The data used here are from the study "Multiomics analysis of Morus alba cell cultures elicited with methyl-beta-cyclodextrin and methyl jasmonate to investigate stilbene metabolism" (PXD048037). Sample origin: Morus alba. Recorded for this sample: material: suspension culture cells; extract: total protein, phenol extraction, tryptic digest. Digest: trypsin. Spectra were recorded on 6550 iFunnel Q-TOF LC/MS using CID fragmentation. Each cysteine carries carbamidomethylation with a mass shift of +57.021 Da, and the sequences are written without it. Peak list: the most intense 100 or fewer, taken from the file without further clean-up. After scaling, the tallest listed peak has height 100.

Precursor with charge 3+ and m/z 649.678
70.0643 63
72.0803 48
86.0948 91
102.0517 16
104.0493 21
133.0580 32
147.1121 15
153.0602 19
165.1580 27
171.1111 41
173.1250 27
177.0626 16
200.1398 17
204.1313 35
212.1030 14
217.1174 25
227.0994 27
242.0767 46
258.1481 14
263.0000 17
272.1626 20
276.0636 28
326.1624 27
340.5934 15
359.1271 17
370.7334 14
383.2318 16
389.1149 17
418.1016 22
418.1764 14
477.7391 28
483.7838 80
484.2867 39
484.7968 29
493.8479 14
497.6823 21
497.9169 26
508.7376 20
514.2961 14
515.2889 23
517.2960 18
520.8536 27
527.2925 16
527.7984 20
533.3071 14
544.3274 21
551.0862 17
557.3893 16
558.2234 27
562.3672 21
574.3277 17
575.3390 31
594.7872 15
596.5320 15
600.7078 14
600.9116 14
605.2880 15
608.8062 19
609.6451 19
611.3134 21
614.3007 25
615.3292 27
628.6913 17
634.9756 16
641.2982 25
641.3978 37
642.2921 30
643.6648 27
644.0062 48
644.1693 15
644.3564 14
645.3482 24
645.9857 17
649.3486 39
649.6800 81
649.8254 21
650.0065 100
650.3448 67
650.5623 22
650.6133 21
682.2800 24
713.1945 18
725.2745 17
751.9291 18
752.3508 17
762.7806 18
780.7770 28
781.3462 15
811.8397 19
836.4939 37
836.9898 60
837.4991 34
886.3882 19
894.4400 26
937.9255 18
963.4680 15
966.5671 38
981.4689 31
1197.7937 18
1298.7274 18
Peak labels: -
Interpretation: no reliable match
Precursor neutral mass: 1946.012 Da